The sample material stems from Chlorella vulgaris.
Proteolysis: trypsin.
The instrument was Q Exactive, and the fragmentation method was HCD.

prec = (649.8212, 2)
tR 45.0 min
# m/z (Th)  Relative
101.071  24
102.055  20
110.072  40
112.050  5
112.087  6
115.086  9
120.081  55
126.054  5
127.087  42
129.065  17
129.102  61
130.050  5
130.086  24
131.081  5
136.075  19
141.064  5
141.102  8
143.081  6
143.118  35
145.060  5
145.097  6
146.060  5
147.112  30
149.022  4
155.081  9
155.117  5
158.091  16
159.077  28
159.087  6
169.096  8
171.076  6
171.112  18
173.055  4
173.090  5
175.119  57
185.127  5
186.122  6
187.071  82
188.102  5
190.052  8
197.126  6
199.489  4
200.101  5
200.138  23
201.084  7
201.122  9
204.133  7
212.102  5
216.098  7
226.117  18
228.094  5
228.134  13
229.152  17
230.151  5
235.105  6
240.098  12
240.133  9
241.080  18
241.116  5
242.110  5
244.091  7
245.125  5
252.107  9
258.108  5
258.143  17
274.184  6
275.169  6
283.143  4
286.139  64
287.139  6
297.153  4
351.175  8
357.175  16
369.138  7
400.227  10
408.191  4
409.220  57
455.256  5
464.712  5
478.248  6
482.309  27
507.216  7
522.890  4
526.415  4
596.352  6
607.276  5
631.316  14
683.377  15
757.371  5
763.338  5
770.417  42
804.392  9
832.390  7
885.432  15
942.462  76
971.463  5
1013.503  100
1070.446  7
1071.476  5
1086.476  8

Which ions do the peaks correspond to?
229.152 [y2 +PL], 482.309 [y4 +PR], 596.352 [y5 +N], 683.377 [y6 +S], 770.417 [y7 +S], 885.432 [y8 +D], 942.462 [y9 +G], 1013.503 [y10 +A], 187.071 [b2 +DA], 286.139 [b3 +V], 357.175 [b4 +A], 159.077 [a2], 258.143 [a3], 228.134 [int. VAG], 244.091 [int. AGD], 112.087 [immonium R-NH3]

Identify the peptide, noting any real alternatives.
{"DAVAGDSSNPRPL": "99%"}

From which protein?
Uncharacterized protein (D9Q98_002316, A0A9D4TW54), residues 46 to 58.

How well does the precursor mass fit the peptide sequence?
Computed m/z 649.8204, giving +1.2 ppm error.